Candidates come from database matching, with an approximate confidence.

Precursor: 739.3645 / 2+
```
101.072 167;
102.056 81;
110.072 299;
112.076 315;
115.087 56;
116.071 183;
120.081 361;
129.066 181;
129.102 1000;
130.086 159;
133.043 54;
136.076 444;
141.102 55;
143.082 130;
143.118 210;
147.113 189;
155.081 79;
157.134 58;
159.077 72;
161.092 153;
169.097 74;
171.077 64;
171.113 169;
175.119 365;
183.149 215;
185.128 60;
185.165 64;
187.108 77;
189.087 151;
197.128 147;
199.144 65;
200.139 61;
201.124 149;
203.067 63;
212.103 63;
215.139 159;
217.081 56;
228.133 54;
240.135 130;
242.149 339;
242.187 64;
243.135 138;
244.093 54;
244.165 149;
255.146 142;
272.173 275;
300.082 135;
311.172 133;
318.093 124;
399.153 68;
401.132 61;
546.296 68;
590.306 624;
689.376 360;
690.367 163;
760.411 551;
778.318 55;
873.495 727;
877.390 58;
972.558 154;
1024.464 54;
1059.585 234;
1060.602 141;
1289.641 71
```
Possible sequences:
#1 STN[Deamidated]DSVLAVGFNPR, firm, 99%
Modifications: deamidation on N3
Molecular formula: C63H100N18O23
Protein match: Echinoderm microtubule-associated protein-like 3 (EML3, Q32P44)
Taxon: Homo sapiens
Order taken from the database: S1-T2, N3-D4, G10-N12
Peak annotations:
imm F	120.08
a2+	161.09
b2-H2O+	171.08
y1+	175.12
b2+	189.09
internal AVG	228.13
y2-NH3+	255.15
y2+	272.17
internal N[Deamidated]DS-H2O	300.08
internal N[Deamidated]DS	318.09
b4-H2O+	401.13
y5+	590.31
y6+	689.38
y7+	760.41
y8+	873.50
y9+	972.56
y10+	1059.59
y12+	1289.64

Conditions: The sample derives from Homo sapiens. Enzyme: trypsin. Fragmentation method: HCD.